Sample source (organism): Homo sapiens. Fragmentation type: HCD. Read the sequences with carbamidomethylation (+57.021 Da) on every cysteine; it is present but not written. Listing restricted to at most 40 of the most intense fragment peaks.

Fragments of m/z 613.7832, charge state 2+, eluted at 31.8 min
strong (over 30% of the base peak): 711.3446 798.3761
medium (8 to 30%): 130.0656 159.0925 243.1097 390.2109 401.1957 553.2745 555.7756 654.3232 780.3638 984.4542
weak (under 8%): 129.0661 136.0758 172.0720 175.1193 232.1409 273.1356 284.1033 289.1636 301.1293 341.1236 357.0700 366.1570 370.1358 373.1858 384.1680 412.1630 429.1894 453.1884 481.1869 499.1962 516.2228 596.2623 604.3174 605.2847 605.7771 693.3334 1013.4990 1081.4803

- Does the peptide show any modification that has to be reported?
  No, none to report.

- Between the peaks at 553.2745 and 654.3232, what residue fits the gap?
  The residue mass of threonine (T) is 101.0477, which matches the gap of 101.0487.

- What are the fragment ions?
  175.1193 → y1+
232.1409 → y2+
289.1636 → y3+
390.2109 → y4+
553.2745 → y5+
654.3232 → y6+
711.3446 → y7+
798.3761 → y8+
984.4542 → y9+
129.0661 → b2+
243.1097 → b3+
429.1894 → b4+
516.2228 → b5+
373.1858 → y4-NH3+
693.3334 → y7-H2O+
780.3638 → y8-H2O+
1081.4803 → y10-NH3+
412.1630 → b4-NH3+
499.1962 → b5-NH3+
401.1957 → a4+
172.0720 → internal-GN
273.1356 → internal-NW-CO
301.1293 → internal-NW
136.0758 → Imm-Y
159.0925 → Imm-W

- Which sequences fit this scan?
  AGNWSGTYTGGR - confident

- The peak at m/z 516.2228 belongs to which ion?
  m/z 516.2228 is labelled b5+, which refers to the first 5 residues (AGNWS), charge 1+.

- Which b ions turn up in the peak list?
  b2, b3, b4 and b5.

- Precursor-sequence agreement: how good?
  theoretical_mz=613.7811; error=+3.5 ppm.